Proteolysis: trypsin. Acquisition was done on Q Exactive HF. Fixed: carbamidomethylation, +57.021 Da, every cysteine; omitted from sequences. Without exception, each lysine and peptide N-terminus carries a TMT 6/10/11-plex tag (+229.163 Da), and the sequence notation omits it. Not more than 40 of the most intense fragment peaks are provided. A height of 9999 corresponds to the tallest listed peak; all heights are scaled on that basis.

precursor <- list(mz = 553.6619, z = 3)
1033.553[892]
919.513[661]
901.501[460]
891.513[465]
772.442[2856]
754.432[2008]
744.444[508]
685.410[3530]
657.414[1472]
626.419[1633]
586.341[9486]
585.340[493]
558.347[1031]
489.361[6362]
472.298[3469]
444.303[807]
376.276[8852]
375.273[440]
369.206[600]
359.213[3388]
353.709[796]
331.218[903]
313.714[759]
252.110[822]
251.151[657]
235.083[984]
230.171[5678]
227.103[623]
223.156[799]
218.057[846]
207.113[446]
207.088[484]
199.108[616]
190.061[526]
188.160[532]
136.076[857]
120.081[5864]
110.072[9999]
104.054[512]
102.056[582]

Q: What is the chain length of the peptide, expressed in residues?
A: Residues: 10.

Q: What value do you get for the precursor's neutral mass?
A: Using (m/z − 1.00728) × 3, the mass is 1657.964 Da.

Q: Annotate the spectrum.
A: 376.28 = y1; 489.36 = y2; 626.42 = y3; 313.71 = y3^2; 359.21 = b1; 472.30 = b2; 586.34 = b3; 685.41 = b4; 772.44 = b5; 919.51 = b6; 1033.55 = b7; 585.34 = y8-H2O^2; 754.43 = b5-H2O; 901.50 = b6-H2O; 331.22 = a1; 444.30 = a2; 558.35 = a3; 657.41 = a4; 744.44 = a5; 891.51 = a6; 223.16 = int(HL-CO); 251.15 = int(HL); 252.11 = int(NH); 102.06 = imm. E; 110.07 = imm. H; 120.08 = imm. F; 230.17 = cleaved tag

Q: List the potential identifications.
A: ELNVSFNHLK
Certainty: 99%

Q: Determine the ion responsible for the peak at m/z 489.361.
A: The peak at m/z 489.361 is the ion y2, which here means the last 2 residues (LK), charge 1+.

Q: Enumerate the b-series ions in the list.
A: b1, b2, b3, b4, b5, b6 and b7.

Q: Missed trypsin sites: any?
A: No missed cleavages.

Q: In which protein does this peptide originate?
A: Leucine-rich repeat-containing protein 2 (Lrrc2, Q8VDB8), residues 171 to 180.